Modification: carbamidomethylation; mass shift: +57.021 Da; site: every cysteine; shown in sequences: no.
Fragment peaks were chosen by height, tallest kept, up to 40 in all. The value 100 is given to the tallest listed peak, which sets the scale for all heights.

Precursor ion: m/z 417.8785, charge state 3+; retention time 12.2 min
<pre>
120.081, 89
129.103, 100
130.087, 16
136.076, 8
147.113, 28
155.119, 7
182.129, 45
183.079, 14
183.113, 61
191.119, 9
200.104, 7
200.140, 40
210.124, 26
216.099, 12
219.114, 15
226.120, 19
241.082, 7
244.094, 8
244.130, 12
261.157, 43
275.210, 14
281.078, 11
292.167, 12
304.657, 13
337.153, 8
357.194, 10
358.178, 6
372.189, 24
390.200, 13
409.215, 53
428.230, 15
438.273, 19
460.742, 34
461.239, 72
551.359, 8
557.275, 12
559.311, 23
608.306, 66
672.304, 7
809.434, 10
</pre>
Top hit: NEAQEEIYKK (0.99)
Modifications: none
Precursor error: -0.5 ppm
Explained intensity: 25%
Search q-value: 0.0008
From protein: Nucleolar GTP-binding protein 2 (GNL2, Q13823)
Position in protein: 191-200
Observed mass: 1250.614 Da
Identified fragments: 129.103 [y1-H2O]; 130.087 [y1-NH3]; 136.076 [imm. Y]; 147.113 [y1]; 216.099 [a2]; 244.094 [b2]; 275.210 [y2]; 438.273 [y3]; 460.742 [y7-NH3++]; 551.359 [y4]

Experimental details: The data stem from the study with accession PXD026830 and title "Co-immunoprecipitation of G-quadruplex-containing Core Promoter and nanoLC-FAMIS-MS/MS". The sample was taken from Homo sapiens. Experimental condition: strain: HEK293T; material: nuclear extract; extract: pull-down with biotinylated G4-containing core promoter DNA; treatment: vehicle (DMSO). Protein cleavage by trypsin. Acquired on Orbitrap Exploris 480 with HCD.